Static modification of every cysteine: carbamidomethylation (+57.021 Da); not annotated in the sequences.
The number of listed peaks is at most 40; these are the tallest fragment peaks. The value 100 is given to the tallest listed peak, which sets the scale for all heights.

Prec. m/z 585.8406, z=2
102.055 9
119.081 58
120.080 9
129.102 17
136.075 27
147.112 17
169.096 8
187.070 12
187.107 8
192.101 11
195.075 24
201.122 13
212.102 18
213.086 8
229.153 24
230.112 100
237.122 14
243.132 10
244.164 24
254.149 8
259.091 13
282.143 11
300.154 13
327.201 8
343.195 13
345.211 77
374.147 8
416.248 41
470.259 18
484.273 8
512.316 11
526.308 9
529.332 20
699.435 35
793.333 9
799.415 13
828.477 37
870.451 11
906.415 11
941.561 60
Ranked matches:
- TQLEGIIAPTK (prob. 99%)
Modifications: none | Monoisotopic mass: 1169.6656 Da | Explained intensity: 62% | Source protein: Uncharacterized protein LOC116290098 (LOC116290098, A0A6P8HD00) | Neutral mass: 1169.667 Da | Stretches of unproven order: T1-Q2, G5-I6, P9-T10
Peaks accounted for:
102.055,immonium E
129.102,y1-H2O+
147.112,y1+
169.096,AP internal
187.070,EG internal
212.102,b2-H2O+
213.086,b2-NH3+
230.112,b2+
243.132,LE internal
282.143,LEG-H2O internal
300.154,LEG internal
327.201,y3-H2O+
343.195,b3+
345.211,y3+
416.248,y4+
526.308,y10-H2O++
529.332,y5+
699.435,y7+
828.477,y8+
941.561,y9+

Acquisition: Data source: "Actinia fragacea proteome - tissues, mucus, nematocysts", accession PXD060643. The sample is from Actinia fragacea. Sample conditions: extract: SDT buffer protein extract, trypsin digest. Cleavage enzyme: trypsin. Acquisition was done on Q Exactive HF.